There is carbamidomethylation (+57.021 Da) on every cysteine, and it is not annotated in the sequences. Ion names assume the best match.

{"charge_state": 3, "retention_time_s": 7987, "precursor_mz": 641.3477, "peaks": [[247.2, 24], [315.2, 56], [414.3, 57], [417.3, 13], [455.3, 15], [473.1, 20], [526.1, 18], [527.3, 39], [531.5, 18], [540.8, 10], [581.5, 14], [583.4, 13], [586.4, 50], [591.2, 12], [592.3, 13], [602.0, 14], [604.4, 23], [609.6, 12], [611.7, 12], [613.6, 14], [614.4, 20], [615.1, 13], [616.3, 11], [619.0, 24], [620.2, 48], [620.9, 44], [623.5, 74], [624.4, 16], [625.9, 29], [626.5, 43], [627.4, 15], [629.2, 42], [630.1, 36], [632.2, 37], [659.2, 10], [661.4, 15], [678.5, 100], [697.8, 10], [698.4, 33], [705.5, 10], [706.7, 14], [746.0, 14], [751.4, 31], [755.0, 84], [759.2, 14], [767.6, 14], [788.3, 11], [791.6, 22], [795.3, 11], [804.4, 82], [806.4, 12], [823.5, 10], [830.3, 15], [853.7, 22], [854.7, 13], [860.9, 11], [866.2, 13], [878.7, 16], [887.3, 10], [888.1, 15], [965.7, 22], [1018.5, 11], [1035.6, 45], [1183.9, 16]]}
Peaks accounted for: y3 at 315.2, y4 at 414.3, y5 at 527.3, y11^2 at 609.6, y14^2 at 759.2, b6 at 705.5, b7 at 806.4, b12^2 at 698.4, b13^2 at 755.0, b14^2 at 804.4, b7-H2O at 788.3, b10-H2O^2 at 583.4, b13-H2O^2 at 746.0, b5 or b10^2 at 592.3
Interpretation: (+43.01)-FSKEGLTFDDVLLVPAK
Estimated confidence: 0.70
Competing matches: FSK(+43.01)EGLTFDDVLLVPAK (confidence 0.05)
The site of the modification is ambiguous.

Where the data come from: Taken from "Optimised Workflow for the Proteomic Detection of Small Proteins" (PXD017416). Source species: Bacillus subtilis subsp. subtilis str. 168. It compares small protein enrichment on small-pore solid phase material, alternative proteases to trypsin (Lys-C, Arg-C, chymotrypsin) and a proteogenomic search database, and applies the protocol to cells grown under 14 conditions. The sample: strain: 168 trp+; material: cells; extract: Lys-C digest; method: LTQ Orbitrap Elite, CID. Digestion enzyme: trypsin. MS/MS fragmentation: CID. Fragments were measured at unit resolution, so match them within 0.5 m/z.